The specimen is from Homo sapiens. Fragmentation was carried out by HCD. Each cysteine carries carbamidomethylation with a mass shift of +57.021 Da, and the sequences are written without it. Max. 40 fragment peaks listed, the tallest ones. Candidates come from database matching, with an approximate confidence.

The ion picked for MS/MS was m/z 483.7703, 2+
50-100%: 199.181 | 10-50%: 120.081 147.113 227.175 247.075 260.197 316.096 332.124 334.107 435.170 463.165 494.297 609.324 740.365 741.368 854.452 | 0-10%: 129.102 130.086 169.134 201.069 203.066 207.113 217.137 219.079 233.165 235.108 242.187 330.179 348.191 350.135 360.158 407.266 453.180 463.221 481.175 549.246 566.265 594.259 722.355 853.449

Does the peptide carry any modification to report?
No, nothing to report.

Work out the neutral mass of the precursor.
965.526 Da, the result of (m/z minus 1.00728) times 2.

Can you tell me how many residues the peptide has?
Residues: 8.

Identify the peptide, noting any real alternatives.
LLMDSFIK, very strong, 99%

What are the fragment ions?
- a2, 199.181
- y6, 740.365
- y4, 494.297
- b2, 227.175
- y2, 260.197
- int(MDS), 334.107
- int(DSF-H2O), 332.124
- y5, 609.324
- F immonium, 120.081
- int(MDS-H2O), 316.096
- y1, 147.113
- int(MD), 247.075
- int(DSF), 350.135
- y1-H2O, 129.102
- y7, 853.449
- int(SF), 235.108
- int(MDSF), 481.175
- y1-NH3, 130.086
- int(SF-CO), 207.113
- int(DSFI), 463.221
- y3, 407.266
- int(SFI), 348.191
- y2-H2O, 242.187
- int(LMD), 360.158
- int(SFI-H2O), 330.179
- int(DS), 203.066
- int(MD-CO), 219.079
- y6-H2O, 722.355

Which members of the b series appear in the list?
b2.